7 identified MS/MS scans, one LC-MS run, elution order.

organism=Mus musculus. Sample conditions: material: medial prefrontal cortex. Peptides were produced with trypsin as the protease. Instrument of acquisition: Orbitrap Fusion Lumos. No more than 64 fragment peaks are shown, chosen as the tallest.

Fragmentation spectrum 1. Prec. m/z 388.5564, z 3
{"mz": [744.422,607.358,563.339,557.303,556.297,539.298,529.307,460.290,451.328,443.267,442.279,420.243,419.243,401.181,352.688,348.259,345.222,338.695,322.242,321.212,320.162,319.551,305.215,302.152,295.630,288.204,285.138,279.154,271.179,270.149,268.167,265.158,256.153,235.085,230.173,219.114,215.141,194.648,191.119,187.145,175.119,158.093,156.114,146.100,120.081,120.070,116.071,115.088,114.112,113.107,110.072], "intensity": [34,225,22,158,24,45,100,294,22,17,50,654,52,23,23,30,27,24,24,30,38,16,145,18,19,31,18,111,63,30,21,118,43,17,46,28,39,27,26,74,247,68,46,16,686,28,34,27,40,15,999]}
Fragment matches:
m/z 175.119: y1
m/z 288.204: y2
m/z 460.290: y4
m/z 607.358: y5
m/z 744.422: y6
m/z 420.243: b1
m/z 557.303: b2
m/z 279.154: b2^2
m/z 352.688: b3^2
m/z 158.093: y1-NH3
m/z 271.179: y2-NH3
m/z 442.279: y4-H2O
m/z 443.267: y4-NH3
m/z 270.149: b2-H2O^2
m/z 529.307: a2
m/z 187.145: internal TI-CO
m/z 191.119: internal FA-CO
m/z 215.141: internal TI
m/z 219.114: internal FA
m/z 285.138: internal HF
m/z 302.152: internal FAT-H2O
m/z 320.162: internal FAT
m/z 110.072: imm(H)
m/z 120.081: imm(F)
m/z 305.215: whole tag
Proposed sequence: [+304.2071]-DHFATIR
Posterior probability: 95%
Calculated mass: 1162.6419 Da | Precursor mass error: +4.7 ppm | Taxon: Mus musculus

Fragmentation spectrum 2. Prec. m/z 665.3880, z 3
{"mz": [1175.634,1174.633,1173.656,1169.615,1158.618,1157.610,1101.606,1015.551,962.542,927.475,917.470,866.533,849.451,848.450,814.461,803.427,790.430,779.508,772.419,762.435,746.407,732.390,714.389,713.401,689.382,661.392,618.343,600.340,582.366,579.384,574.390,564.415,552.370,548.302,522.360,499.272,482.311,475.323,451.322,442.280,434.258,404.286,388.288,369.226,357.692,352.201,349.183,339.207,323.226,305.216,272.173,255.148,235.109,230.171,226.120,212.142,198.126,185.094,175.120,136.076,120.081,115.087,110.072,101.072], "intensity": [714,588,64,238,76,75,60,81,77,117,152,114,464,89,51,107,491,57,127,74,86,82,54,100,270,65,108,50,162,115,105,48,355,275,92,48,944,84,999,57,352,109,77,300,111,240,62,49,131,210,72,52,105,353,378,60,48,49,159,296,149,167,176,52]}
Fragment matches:
m/z 451.322: y1
m/z 552.370: y2
m/z 779.508: y4
m/z 866.533: y5
m/z 434.258: b1
m/z 618.343: b3
m/z 689.382: b4
m/z 790.430: b5
m/z 1015.551: b7
m/z 600.340: b3-H2O
m/z 772.419: b5-H2O
m/z 661.392: a4
m/z 762.435: a5
m/z 339.207: internal PQI
m/z 101.072: imm(Q)
m/z 305.216: whole tag
Proposed sequence: [+304.2071]-EPSATPQISNLTK[+304.2071]
Posterior probability: 99%
Calculated mass: 1993.1341 Da | Precursor mass error: +4.0 ppm | Taxon: Mus musculus

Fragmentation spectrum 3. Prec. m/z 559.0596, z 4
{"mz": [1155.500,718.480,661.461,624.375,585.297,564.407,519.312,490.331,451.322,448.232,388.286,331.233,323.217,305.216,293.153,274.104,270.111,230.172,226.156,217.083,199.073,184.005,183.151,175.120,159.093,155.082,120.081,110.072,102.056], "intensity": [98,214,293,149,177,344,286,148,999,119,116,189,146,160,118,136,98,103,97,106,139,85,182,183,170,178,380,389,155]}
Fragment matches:
m/z 175.120: y1
m/z 448.232: y3
m/z 585.297: y4
m/z 293.153: y4^2
m/z 1155.500: y9
m/z 490.331: b3^2
m/z 270.111: internal PGD
m/z 102.056: imm(E)
m/z 110.072: imm(H)
m/z 159.093: imm(W)
m/z 305.216: whole tag
Proposed sequence: [+304.2071]-K[+304.2071]IEVPGDDWHC[+57.0215]LR
Posterior probability: 90%
Calculated mass: 2232.1971 Da | Precursor mass error: +5.5 ppm | Taxon: Mus musculus

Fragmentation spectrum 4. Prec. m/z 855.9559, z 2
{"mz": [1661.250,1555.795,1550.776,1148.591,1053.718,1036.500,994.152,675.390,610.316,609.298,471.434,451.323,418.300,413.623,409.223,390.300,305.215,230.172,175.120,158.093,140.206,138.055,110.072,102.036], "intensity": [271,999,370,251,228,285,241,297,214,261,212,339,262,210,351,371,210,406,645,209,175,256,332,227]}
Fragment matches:
m/z 175.120: y1
m/z 409.223: y3
m/z 609.298: y5
m/z 1036.500: y9
m/z 418.300: b1
m/z 675.390: b3
m/z 158.093: y1-NH3
m/z 390.300: a1
m/z 305.215: whole tag
Proposed sequence: [+304.2071]-LQELGQEAEAYR
Posterior probability: 90%
Calculated mass: 1709.8909 Da | Precursor mass error: +3.7 ppm | Taxon: Mus musculus

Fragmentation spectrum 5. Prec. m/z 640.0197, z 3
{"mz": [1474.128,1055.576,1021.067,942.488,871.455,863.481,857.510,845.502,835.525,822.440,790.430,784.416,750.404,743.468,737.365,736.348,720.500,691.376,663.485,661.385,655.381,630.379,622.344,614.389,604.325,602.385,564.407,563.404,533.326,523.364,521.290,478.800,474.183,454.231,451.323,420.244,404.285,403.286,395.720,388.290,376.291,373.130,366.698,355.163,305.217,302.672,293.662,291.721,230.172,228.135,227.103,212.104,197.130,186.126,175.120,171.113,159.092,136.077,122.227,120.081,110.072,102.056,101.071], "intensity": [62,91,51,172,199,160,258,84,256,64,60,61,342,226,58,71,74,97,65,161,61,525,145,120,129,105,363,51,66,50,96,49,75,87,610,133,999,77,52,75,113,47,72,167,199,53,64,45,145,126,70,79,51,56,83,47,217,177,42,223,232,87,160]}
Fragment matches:
m/z 175.120: y1
m/z 655.381: y5
m/z 784.416: y6
m/z 871.455: y7
m/z 942.488: y8
m/z 1055.576: y9
m/z 420.244: b1
m/z 521.290: b2
m/z 622.344: b3
m/z 750.404: b4
m/z 863.481: b5
m/z 604.325: b3-H2O
m/z 101.071: imm(Q)
m/z 102.056: imm(E)
m/z 110.072: imm(H)
m/z 305.217: whole tag
Proposed sequence: [+304.2071]-DTTQLLASEMVHLR
Posterior probability: 99%
Calculated mass: 1917.0314 Da | Precursor mass error: +3.0 ppm | Taxon: Mus musculus

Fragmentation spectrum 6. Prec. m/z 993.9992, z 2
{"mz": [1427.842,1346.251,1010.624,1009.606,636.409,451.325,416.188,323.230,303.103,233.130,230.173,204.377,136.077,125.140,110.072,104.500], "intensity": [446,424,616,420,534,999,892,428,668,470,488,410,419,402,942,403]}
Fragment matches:
m/z 451.325: y1
m/z 636.409: y3
m/z 1009.606: y6
m/z 303.103: b2
m/z 416.188: b3
m/z 136.077: imm(Y)
Proposed sequence: [+42.0106]-MELSC[+57.0215]SEVPLYGQK[+304.2071]
Posterior probability: 90%
Calculated mass: 1985.9763 Da | Precursor mass error: +3.8 ppm | Taxon: Mus musculus

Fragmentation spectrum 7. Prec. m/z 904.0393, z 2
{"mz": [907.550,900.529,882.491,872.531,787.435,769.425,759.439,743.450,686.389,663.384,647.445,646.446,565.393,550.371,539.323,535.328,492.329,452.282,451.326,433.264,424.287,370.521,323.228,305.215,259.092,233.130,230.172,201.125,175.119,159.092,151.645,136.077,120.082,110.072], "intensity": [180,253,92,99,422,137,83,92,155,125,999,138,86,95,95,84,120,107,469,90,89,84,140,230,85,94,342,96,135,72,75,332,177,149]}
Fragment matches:
m/z 451.326: y1
m/z 647.445: y3
m/z 907.550: y5
m/z 452.282: b1
m/z 539.323: b2
m/z 686.389: b3
m/z 787.435: b4
m/z 900.529: b5
m/z 769.425: b4-H2O
m/z 882.491: b5-H2O
m/z 424.287: a1
m/z 759.439: a4
m/z 872.531: a5
m/z 120.082: imm(F)
m/z 136.077: imm(Y)
m/z 305.215: whole tag
Proposed sequence: [+304.2071]-FSFTLPYPVK[+304.2071]
Posterior probability: 99%
Calculated mass: 1806.0577 Da | Precursor mass error: +3.5 ppm | Taxon: Mus musculus